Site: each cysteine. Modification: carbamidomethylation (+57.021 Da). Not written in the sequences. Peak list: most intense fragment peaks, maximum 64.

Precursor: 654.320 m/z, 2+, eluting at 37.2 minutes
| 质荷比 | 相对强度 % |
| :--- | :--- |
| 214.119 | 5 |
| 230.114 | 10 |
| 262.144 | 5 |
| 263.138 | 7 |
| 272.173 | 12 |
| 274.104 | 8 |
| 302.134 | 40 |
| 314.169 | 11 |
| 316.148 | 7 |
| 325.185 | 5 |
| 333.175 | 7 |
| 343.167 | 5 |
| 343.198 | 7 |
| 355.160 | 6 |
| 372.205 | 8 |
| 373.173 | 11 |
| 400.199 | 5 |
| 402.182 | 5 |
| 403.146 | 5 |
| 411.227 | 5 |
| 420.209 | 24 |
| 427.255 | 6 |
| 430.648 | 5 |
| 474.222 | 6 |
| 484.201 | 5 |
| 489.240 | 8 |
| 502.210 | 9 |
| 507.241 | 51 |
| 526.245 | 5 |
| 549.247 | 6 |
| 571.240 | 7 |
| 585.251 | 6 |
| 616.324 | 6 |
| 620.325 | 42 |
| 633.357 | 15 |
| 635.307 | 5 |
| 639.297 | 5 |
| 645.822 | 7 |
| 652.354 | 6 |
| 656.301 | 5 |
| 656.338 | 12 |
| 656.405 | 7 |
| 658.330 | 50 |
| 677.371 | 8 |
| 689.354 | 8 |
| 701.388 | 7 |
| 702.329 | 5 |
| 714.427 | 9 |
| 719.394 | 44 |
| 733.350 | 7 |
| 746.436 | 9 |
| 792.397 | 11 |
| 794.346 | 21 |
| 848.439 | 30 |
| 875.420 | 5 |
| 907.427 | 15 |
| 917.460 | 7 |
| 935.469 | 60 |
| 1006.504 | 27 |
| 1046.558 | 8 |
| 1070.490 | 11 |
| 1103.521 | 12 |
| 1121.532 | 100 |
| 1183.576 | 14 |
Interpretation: SVDASEVLSSADK 99%
Modified residues: none; Formula: C53H90N14O24; Precursor neutral mass: 1306.625 Da; Stretches of unproven order: S1-V2, A11-K13
Assignments: y3 at 333.175; y4 at 420.209; y5 at 507.241; y6 at 620.325; y7 at 719.394; y8 at 848.439; y9 at 935.469; y10 at 1006.504; y11 at 1121.532; b3 at 302.134; b4 at 373.173; y3-NH3 at 316.148; y7-H2O at 701.388; y9-H2O at 917.460; y11-H2O at 1103.521; b4-H2O at 355.160; b6-H2O at 571.240; internal DAS at 274.104; internal DASE at 403.146

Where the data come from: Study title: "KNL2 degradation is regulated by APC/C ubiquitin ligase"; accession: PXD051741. This sample is of Arabidopsis thaliana origin. Experimental condition: extract: IgG bead affinity purification, in-gel tryptic digest. Proteins were digested with trypsin. Note that the instrument was maXis.